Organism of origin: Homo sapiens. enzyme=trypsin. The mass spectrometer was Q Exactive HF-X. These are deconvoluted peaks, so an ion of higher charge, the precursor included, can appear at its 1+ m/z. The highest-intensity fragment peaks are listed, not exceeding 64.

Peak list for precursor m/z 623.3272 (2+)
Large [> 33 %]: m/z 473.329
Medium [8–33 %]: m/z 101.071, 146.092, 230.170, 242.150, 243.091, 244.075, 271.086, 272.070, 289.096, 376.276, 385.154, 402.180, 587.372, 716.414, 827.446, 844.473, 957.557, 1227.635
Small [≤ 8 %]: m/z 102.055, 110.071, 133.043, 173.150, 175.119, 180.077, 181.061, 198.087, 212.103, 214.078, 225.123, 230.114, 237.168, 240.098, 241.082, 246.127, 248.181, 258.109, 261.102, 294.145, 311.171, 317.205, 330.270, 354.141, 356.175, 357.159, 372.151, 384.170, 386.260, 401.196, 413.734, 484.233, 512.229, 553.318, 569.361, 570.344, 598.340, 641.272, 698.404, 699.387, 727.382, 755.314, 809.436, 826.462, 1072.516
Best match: QC[Carbamidomethyl]LQENPK[TMT6plex] [0.99]
Mods: carbamidomethylation on C2 and a TMT 6/10/11-plex tag on K8 | Elemental formula: C49[13C]4H89N14[15N]O17S | Error: +1.0 ppm | Matched intensity: 73% | Cleavages seen: 6 of 7 | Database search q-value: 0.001 | Protein's organism: Homo sapiens | Precursor neutral mass: 1244.640 Da | Residues the ladder does not order: Q1-C2
Peak labels: 101.071 = a1, 102.055 = E immonium, 133.043 = C(cam) immonium, 212.103 = internal NP, 230.114 = internal QE-CO, 230.170 = intact tag, 240.098 = internal QE-H2O, 242.150 = internal LQ, 258.109 = internal QE, 261.102 = a2, 271.086 = b2-H2O, 272.070 = b2-NH3, 289.096 = b2, 354.141 = internal QEN-H2O, 372.151 = internal QEN, 376.276 = y1, 384.170 = b3-H2O, 385.154 = b3-NH3, 402.180 = b3, 413.734 = y5-H2O++, 473.329 = y2, 512.229 = b4-H2O, 569.361 = y3-H2O, 570.344 = y3-NH3, 587.372 = y3, 641.272 = b5-H2O, 698.404 = y4-H2O, 699.387 = y4-NH3, 716.414 = y4, 755.314 = b6-H2O, 826.462 = y5-H2O, 827.446 = y5-NH3, 844.473 = y5, 957.557 = y6